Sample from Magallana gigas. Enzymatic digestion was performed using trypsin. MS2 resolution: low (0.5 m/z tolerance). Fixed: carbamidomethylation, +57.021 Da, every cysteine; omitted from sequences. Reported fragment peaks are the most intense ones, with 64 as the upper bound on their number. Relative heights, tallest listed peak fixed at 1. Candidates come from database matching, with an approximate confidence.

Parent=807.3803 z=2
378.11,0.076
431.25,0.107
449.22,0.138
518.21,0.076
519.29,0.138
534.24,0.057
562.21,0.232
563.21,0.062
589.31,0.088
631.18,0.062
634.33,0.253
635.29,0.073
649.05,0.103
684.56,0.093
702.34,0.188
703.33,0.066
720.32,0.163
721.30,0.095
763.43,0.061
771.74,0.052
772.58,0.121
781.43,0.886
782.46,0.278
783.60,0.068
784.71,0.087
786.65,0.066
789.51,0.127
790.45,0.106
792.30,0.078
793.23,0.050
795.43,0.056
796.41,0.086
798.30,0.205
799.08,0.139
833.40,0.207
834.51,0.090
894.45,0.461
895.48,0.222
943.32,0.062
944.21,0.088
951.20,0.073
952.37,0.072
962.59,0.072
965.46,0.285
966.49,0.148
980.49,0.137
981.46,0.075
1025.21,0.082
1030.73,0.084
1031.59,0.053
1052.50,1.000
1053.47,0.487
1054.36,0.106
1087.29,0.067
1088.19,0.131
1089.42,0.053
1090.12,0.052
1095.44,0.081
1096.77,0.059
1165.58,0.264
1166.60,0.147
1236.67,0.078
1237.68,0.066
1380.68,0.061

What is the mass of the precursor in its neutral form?
In daltons, 1612.746, from (m/z − 1.00728) × 2.

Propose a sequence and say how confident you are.
MDMAISALFDGDLSK
Probability correct: 0.99

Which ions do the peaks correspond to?
y5 519.29, y6 634.33, y7 781.43, y8 894.45, y9 965.46, y10 1052.50, y11 1165.58, y12 1236.67, y13^2+ 684.56, b3 378.11, b4 449.22, b5 562.21, b7 720.32, b8 833.40, b9 980.49, b10 1095.44, b13 1380.68, y7-H2O 763.43, b4-H2O 431.25, b6-H2O 631.18, b7-H2O 702.34, b9-H2O 962.59, a5 534.24, parent-H2O^2+ 798.30, b5 M+1 563.21, y6 M+1 635.29, b7 M+1 721.30, y7 M+1 782.46, b8 M+1 834.51, y8 M+1 895.48, y9 M+1 966.49, b9 M+1 981.46, y10 M+1 1053.47, y11 M+1 1166.60, y12 M+1 1237.68

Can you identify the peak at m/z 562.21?
That's b5 at m/z 562.21, in other words the first 5 residues (MDMAI), charge 1+.